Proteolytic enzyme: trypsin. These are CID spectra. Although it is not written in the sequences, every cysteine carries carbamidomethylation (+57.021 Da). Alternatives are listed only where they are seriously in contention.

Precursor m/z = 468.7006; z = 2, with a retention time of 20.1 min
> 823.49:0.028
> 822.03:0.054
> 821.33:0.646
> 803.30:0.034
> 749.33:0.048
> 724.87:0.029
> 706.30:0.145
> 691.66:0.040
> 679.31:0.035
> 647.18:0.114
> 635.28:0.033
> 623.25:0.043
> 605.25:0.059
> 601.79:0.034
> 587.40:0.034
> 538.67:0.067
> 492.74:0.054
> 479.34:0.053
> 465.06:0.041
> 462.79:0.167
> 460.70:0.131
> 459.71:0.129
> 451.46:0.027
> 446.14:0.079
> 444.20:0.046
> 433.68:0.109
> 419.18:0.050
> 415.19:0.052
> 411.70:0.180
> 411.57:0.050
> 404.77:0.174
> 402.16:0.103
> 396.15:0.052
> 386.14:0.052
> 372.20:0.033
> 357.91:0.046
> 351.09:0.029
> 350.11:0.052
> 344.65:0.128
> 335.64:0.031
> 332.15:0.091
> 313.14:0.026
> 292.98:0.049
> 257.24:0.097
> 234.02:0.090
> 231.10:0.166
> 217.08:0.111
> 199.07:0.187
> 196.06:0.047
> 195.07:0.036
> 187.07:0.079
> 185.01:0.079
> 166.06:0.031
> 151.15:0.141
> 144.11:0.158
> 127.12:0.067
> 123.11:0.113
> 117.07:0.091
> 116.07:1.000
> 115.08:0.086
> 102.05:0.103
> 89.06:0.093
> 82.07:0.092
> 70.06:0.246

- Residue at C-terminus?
  P, proline.

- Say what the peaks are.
  116.07 [y1], 231.10 [y2], 332.15 [y3], 419.18 [b3], 605.25 [b5], 706.30 [b6], 821.33 [b7], 402.16 [b3-NH3], 344.65 [b6-H2O++], 803.30 [b7-H2O], 217.08 [internal-TD], 70.06 [immonium P], 102.05 [immonium E]

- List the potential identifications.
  {"RMMGETDP": "85%", "other": "15%"}

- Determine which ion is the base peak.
  At m/z 116.07 the ion is y1, which denotes the last residue (P), charge 1+.